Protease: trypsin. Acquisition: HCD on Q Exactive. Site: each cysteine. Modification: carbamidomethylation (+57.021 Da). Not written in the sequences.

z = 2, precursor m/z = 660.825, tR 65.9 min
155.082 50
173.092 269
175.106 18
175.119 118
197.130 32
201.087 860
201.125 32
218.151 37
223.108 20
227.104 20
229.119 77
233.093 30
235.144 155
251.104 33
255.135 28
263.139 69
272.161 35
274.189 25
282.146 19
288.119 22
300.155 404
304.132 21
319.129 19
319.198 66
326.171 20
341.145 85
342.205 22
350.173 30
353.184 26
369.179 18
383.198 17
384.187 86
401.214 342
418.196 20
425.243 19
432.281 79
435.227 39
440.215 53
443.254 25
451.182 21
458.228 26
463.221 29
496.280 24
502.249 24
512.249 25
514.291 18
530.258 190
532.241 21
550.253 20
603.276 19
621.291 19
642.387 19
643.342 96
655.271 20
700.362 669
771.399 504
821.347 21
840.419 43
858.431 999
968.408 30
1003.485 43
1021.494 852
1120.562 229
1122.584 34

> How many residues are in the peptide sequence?
Its length is 12 residues.

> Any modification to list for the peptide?
Modifications to report: none.

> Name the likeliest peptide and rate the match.
AEVYSAGLEPER
Confidence: very high, 99%

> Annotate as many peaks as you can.
| m/z | ion |
|---|---|
| 173.092 | a2 |
| 175.119 | y1 |
| 201.087 | b2 |
| 201.125 | internal EV-CO |
| 223.108 | internal YS-CO |
| 227.104 | internal EP |
| 229.119 | internal EV |
| 233.093 | internal YS-H2O |
| 235.144 | internal VY-CO |
| 251.104 | internal YS |
| 263.139 | internal VY |
| 272.161 | a3 |
| 282.146 | b3-H2O |
| 300.155 | b3 |
| 350.173 | internal VYS |
| 384.187 | y3-NH3 |
| 401.214 | y3 |
| 463.221 | b4 |
| 502.249 | y9-H2O^2 |
| 512.249 | y4-H2O |
| 530.258 | y4 |
| 532.241 | b5-H2O |
| 550.253 | b5 |
| 603.276 | b6-H2O |
| 621.291 | b6 |
| 643.342 | y5 |
| 700.362 | y6 |
| 771.399 | y7 |
| 840.419 | y8-H2O |
| 858.431 | y8 |
| 1003.485 | y9-H2O |
| 1021.494 | y9 |
| 1120.562 | y10 |

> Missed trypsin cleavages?
There are none.